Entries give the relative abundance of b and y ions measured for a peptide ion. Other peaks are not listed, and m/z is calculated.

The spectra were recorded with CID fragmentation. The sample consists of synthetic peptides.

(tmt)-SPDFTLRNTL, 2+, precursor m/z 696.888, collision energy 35
pk 317.202 0.250 b1
pk 432.751 0.010 y7(2+)
pk 503.294 0.030 y4
pk 523.795 0.240 b7(2+)
pk 529.282 0.950 b3
pk 580.817 0.130 b8(2+)
pk 616.378 0.040 y5
pk 631.341 0.130 b9(2+)
pk 676.350 0.080 b4
pk 717.425 0.040 y6
pk 777.398 0.140 b5
pk 864.494 1.000 y7
pk 890.482 0.120 b6
pk 979.521 0.030 y8
pk 1076.573 0.500 y9

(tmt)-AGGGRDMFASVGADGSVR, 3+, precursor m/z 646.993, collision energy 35
pk 274.187 0.010 y2
pk 301.207 0.040 b1
pk 314.690 0.030 b5(2+)
pk 358.229 0.010 b2
pk 372.204 0.110 b6(2+)
pk 415.250 0.020 b3
pk 418.241 0.460 y4
pk 437.724 0.020 b7(2+)
pk 472.272 0.020 b4
pk 511.258 0.030 b8(2+)
pk 533.268 0.050 y5
pk 546.777 0.080 b9(2+)
pk 590.293 0.190 b10(2+)
pk 598.790 0.020 y12(2+)
pk 604.305 0.060 y6
pk 628.373 0.030 b5
pk 639.827 0.030 b11(2+)
pk 661.326 0.140 y7
pk 668.337 0.060 b12(2+)
pk 703.856 0.100 b13(2+)
pk 734.354 0.020 y14(2+)
pk 743.400 0.040 b6
pk 760.395 0.090 y8
pk 761.370 1.000 b14(2+)
pk 762.865 0.230 y15(2+)
pk 789.880 0.080 b15(2+)
pk 791.376 0.020 y16(2+)
pk 819.886 0.140 y17(2+)
pk 833.396 0.140 b16(2+)
pk 847.427 0.090 y9
pk 874.440 0.040 b7
pk 882.930 0.100 b17(2+)
pk 918.464 0.060 y10
pk 1065.532 0.020 y11
pk 1092.546 0.010 b9
pk 1196.573 0.040 y12

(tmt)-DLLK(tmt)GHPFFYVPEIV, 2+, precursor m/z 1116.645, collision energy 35
pk 345.197 0.030 b1
pk 457.266 0.030 y4
pk 458.281 0.020 b2
pk 556.334 0.030 y5
pk 571.365 0.050 b3
pk 624.327 0.010 y10(2+)
pk 683.916 0.070 b8(2+)
pk 719.397 0.070 y6
pk 757.450 0.120 b9(2+)
pk 831.466 0.030 y12(2+)
pk 838.982 0.550 b10(2+)
pk 866.466 0.040 y7
pk 888.516 1.000 b11(2+)
pk 928.623 0.060 b4
pk 937.042 0.020 b12(2+)
pk 985.645 0.060 b5
pk 1001.564 0.220 b13(2+)
pk 1058.106 0.200 b14(2+)
pk 1122.703 0.060 b6
pk 1366.825 0.030 b8
pk 1513.893 0.040 b9
pk 1676.956 0.020 b10
pk 1776.025 0.100 b11
pk 1888.093 0.020 y14

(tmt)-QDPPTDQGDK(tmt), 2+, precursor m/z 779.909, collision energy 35
pk 358.229 0.090 b1
pk 376.276 0.150 y1
pk 473.256 0.910 b2
pk 543.785 0.070 y8(2+)
pk 548.324 0.020 y3
pk 601.299 0.010 y9(2+)
pk 676.383 0.170 y4
pk 791.410 0.010 y5
pk 883.436 0.130 b6
pk 892.457 0.020 y6
pk 989.510 0.030 y7
pk 1011.494 0.010 b7
pk 1068.516 0.040 b8
pk 1086.563 1.000 y8
pk 1183.543 0.100 b9
pk 1201.590 0.020 y9

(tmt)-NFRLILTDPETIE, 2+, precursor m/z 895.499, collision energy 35
pk 344.213 0.010 b1
pk 493.821 0.020 b6(2+)
pk 544.345 0.030 b7(2+)
pk 588.288 0.150 y5
pk 601.858 1.000 b8(2+)
pk 647.383 0.010 b3
pk 650.385 0.020 b9(2+)
pk 703.314 0.020 y6
pk 714.906 0.060 b10(2+)
pk 723.896 0.020 y12(2+)
pk 760.467 0.030 b4
pk 765.430 0.130 b11(2+)
pk 804.362 0.030 y7
pk 821.972 0.250 b12(2+)
pk 873.551 0.200 b5
pk 986.635 0.050 b6
pk 1030.530 0.020 y9
pk 1087.682 0.050 b7
pk 1202.709 0.450 b8
pk 1299.762 0.010 b9
pk 1428.805 0.020 b10
pk 1446.784 0.010 y12
pk 1529.853 0.010 b11

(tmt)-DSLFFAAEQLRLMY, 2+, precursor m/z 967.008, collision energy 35
pk 345.197 0.190 b1
pk 432.229 0.220 b2
pk 545.313 0.310 b3
pk 582.307 0.080 y4
pk 692.382 0.520 b4
pk 695.391 0.080 y5
pk 754.409 0.710 b11(2+)
pk 794.913 0.010 y13(2+)
pk 810.951 0.570 b12(2+)
pk 823.449 0.350 y6
pk 839.450 0.460 b5
pk 876.471 1.000 b13(2+)
pk 910.487 0.450 b6
pk 952.492 0.110 y7
pk 981.524 0.230 b7
pk 1023.529 0.320 y8
pk 1094.566 0.420 y9
pk 1110.567 0.320 b8
pk 1238.625 0.160 b9
pk 1241.635 0.500 y10
pk 1351.710 0.080 b10
pk 1388.703 0.380 y11
pk 1501.787 0.110 y12
pk 1588.819 0.340 y13

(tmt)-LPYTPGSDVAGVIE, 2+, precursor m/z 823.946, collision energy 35
pk 261.145 0.263 y2
pk 343.254 0.474 b1
pk 417.234 0.053 y4
pk 488.271 0.158 y5
pk 587.340 0.105 y6
pk 603.370 0.632 b3
pk 702.367 0.053 y7
pk 704.418 1.000 b4
pk 789.399 0.053 y8
pk 801.471 0.158 b5
pk 943.473 0.579 y10
pk 945.524 0.158 b7
pk 1044.521 0.632 y11
pk 1060.551 0.105 b8
pk 1159.620 0.263 b9
pk 1230.657 0.211 b10
pk 1287.678 0.263 b11
pk 1304.637 0.526 y13
pk 1386.747 0.843 b12

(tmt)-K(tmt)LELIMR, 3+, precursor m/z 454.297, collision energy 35
pk 175.119 0.160 y1
pk 294.218 0.110 b1(2+)
pk 306.159 0.020 y2
pk 350.760 0.060 b2(2+)
pk 415.281 0.390 b3(2+)
pk 419.243 0.040 y3
pk 471.823 0.440 b4(2+)
pk 528.365 1.000 b5(2+)
pk 532.328 0.140 y4
pk 587.428 0.020 b1
pk 593.885 0.440 b6(2+)
pk 661.370 0.050 y5
pk 774.454 0.070 y6
pk 942.639 0.010 b4
pk 1055.723 0.010 b5

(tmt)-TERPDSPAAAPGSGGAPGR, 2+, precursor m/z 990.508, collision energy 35
pk 329.193 0.020 y3
pk 460.260 0.020 b2
pk 514.273 0.010 y6
pk 613.322 0.010 b10(2+)
pk 616.362 0.050 b3
pk 755.379 0.080 y9
pk 760.882 0.100 y17(2+)
pk 762.386 0.010 b14(2+)
pk 790.897 0.030 b15(2+)
pk 825.403 0.020 y18(2+)
pk 826.417 0.070 y10
pk 828.441 1.000 b5
pk 897.454 0.040 y11
pk 903.453 0.020 b18(2+)
pk 915.473 0.040 b6
pk 968.491 0.080 y12
pk 1065.544 0.090 y13
pk 1152.576 0.990 y14
pk 1154.600 0.060 b9
pk 1225.637 0.070 b10
pk 1364.655 0.090 y16
pk 1651.824 0.030 b16
pk 1805.898 0.010 b18

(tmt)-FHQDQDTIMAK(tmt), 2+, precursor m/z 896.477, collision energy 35
pk 376.276 0.310 y1
pk 377.239 0.210 b1
pk 447.313 0.310 y2
pk 514.298 0.210 b2
pk 551.262 0.020 b7(2+)
pk 578.353 0.420 y3
pk 639.832 0.030 y9(2+)
pk 642.356 0.190 b3
pk 673.324 0.140 b9(2+)
pk 691.437 0.170 y4
pk 708.843 0.320 b10(2+)
pk 757.383 1.000 b4
pk 792.485 0.910 y5
pk 885.442 0.100 b5
pk 907.512 0.150 y6
pk 1000.469 0.820 b6
pk 1035.571 0.680 y7
pk 1101.516 0.090 b7
pk 1150.598 0.350 y8
pk 1214.600 0.200 b8
pk 1278.656 0.180 y9
pk 1345.641 0.180 b9
pk 1415.715 0.260 y10
pk 1416.678 0.280 b10

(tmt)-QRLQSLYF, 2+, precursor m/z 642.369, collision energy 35
pk 329.150 0.110 y2
pk 358.229 0.030 b1
pk 378.240 0.050 b4(2+)
pk 421.756 0.180 b5(2+)
pk 442.234 0.020 y3
pk 463.758 0.040 y7(2+)
pk 478.298 0.460 b6(2+)
pk 514.330 0.070 b2
pk 529.266 0.090 y4
pk 559.830 1.000 b7(2+)
pk 627.414 0.100 b3
pk 755.473 0.040 b4
pk 842.505 0.030 b5
pk 926.509 0.030 y7
pk 955.589 0.210 b6
pk 1118.652 0.040 b7

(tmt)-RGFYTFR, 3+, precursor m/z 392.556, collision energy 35
pk 175.119 0.390 y1
pk 193.639 0.160 b1(2+)
pk 212.121 0.040 y3(2+)
pk 222.150 0.120 b2(2+)
pk 293.653 0.060 y4(2+)
pk 295.684 0.060 b3(2+)
pk 322.187 0.360 y2
pk 367.187 0.040 y5(2+)
pk 377.216 0.470 b4(2+)
pk 386.271 0.060 b1
pk 423.235 1.000 y3
pk 427.740 0.550 b5(2+)
pk 443.293 0.010 b2
pk 501.274 0.520 b6(2+)
pk 586.298 0.350 y4
pk 590.361 0.020 b3
pk 733.367 0.080 y5
pk 753.424 0.020 b4
pk 790.388 0.080 y6
pk 854.472 0.070 b5